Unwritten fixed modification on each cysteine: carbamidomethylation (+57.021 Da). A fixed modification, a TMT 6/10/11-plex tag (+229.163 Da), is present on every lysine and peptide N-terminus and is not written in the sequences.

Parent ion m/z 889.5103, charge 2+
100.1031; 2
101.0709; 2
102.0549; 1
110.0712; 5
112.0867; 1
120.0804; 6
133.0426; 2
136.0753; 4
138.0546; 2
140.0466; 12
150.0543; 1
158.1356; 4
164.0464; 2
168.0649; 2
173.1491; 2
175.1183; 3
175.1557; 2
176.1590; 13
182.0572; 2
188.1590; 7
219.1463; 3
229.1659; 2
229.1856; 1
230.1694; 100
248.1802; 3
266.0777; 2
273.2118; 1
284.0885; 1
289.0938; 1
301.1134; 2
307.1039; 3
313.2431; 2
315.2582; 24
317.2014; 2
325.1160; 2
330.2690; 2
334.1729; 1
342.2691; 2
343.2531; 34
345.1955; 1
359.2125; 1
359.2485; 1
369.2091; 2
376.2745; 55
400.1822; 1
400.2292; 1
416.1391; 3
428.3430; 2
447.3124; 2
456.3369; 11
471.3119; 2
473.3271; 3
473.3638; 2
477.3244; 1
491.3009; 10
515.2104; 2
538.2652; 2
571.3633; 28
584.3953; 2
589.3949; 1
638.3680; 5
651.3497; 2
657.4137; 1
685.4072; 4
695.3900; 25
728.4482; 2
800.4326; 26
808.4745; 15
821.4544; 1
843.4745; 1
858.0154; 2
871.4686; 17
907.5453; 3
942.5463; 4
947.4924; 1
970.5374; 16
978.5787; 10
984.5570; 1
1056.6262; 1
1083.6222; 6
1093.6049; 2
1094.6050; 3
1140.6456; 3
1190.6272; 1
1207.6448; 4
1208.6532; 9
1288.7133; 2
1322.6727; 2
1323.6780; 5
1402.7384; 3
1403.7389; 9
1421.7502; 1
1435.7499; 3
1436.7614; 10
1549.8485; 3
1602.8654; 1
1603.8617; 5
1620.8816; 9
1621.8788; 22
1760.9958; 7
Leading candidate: ILNDDLAM[+15.9949]TVAK (70%) or ILNDDALM[+15.9949]TVAK (25%)
Two adjacent residues could be the other way round.
Measured neutral mass: 1777.006 Da
Peak labels for the first candidate:
* 376.2745 = y(1)
* 447.3124 = y(2)
* 978.5787 = y(7)
* 1093.6049 = y(8)
* 1208.6532 = y(9)
* 1322.6727 = y(10)
* 1435.7499 = y(11)
* 343.2531 = b(1)
* 456.3369 = b(2)
* 685.4072 = b(4)
* 800.4326 = b(5)
* 984.5570 = b(7)
* 1402.7384 = b(11)
* 359.2485 = y(1)-NH3
* 1190.6272 = y(9)-H2O
* 315.2582 = a(1)
* 428.3430 = a(2)
* 657.4137 = a(4)
* 230.1694 = intact tag

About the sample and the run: This one is from Nematostella vectensis. Conditions of this sample: material: decellularized mesoglea (extracellular matrix). The digest was prepared with trypsin. Measurements were performed with Q Exactive as the instrument.